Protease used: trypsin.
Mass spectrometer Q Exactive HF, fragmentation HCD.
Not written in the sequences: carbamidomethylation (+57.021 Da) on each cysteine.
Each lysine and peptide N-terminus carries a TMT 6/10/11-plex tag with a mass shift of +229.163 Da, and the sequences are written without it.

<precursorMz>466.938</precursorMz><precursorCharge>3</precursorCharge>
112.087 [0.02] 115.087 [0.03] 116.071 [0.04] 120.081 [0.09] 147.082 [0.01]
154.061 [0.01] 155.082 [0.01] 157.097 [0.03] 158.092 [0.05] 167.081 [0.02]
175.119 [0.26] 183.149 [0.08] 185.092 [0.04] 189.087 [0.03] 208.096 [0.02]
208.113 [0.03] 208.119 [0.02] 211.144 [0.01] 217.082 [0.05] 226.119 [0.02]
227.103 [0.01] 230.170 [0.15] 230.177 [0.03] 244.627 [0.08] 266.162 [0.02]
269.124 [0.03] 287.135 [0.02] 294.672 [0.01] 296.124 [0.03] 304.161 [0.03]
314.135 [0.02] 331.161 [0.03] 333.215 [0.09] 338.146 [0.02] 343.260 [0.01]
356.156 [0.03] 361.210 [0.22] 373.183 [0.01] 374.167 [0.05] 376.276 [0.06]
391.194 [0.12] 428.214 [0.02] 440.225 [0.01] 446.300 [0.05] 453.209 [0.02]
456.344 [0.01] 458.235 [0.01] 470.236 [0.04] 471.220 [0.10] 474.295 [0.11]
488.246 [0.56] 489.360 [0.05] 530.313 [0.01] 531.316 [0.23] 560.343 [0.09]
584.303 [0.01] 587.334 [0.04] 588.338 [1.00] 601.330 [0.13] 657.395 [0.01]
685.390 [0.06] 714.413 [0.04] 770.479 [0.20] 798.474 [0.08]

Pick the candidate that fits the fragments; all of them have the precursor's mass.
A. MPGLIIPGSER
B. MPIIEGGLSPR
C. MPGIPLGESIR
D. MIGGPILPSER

D, that is, MIGGPILPSER. Counting the matched b and y ions gives 4 for A, 2 for B, 2 for C and 13 for D.

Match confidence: 99%
Peak annotations: 175.119 (y1), 304.161 (y2), 391.194 (y3), 488.246 (y4), 244.627 (y4(2+)), 601.330 (y5), 714.413 (y6), 361.210 (b1), 474.295 (b2), 531.316 (b3), 588.338 (b4), 685.390 (b5), 798.474 (b6), 158.092 (y1-NH3), 287.135 (y2-NH3), 373.183 (y3-H2O), 374.167 (y3-NH3), 470.236 (y4-H2O), 471.220 (y4-NH3), 584.303 (y5-NH3), 333.215 (a1), 446.300 (a2), 560.343 (a4), 657.395 (a5), 770.479 (a6), 155.082 (int. GP), 157.097 (int. PS-CO), 167.081 (int. PS-H2O), 183.149 (int. PI-CO), 185.092 (int. PS), 189.087 (int. SE-CO), 211.144 (int. PI), 217.082 (int. SE), 296.124 (int. PSE-H2O), 314.135 (int. PSE), 112.087 (Imm-R-NH3), 230.170 (tag ion)